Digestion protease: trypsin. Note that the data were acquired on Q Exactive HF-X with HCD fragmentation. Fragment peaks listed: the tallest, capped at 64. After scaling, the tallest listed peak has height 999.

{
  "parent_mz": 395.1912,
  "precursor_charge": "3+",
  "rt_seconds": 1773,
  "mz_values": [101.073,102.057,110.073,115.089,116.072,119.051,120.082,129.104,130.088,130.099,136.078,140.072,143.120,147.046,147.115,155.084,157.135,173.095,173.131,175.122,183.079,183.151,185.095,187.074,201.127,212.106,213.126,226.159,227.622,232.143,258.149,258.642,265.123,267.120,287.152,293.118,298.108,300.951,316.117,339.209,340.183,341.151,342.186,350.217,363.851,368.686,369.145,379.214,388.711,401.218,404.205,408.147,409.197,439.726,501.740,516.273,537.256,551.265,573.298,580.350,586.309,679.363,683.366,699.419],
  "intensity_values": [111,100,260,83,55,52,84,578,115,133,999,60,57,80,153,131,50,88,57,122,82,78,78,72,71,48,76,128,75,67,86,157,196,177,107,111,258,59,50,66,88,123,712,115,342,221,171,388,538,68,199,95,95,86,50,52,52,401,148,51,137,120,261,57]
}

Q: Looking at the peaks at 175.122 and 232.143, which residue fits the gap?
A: The step is 57.021; glycine (G) has residue mass 57.021 and matches it.

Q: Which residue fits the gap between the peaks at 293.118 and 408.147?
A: Observed 115.029, residue mass 115.027, matched to aspartate (D).

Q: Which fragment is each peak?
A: y1+ +R 175.122; y2+ +G 232.143; y3+ +F 379.214; y5+ +GD 551.265; y6+ +K 679.363; y6++ 340.183; y7++ +P 388.711; b2+ +YE 293.118; b3+ +D 408.147; y9-H2O++ 501.740; a2+ 265.123; E immonium 102.057; F immonium 120.082; Y immonium 136.078

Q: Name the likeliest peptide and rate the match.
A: YEDPKGDFGR
Confidence: 0.99

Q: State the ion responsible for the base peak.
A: The peak at m/z 136.078 belongs to Y immonium, i.e. the immonium ion of tyrosine.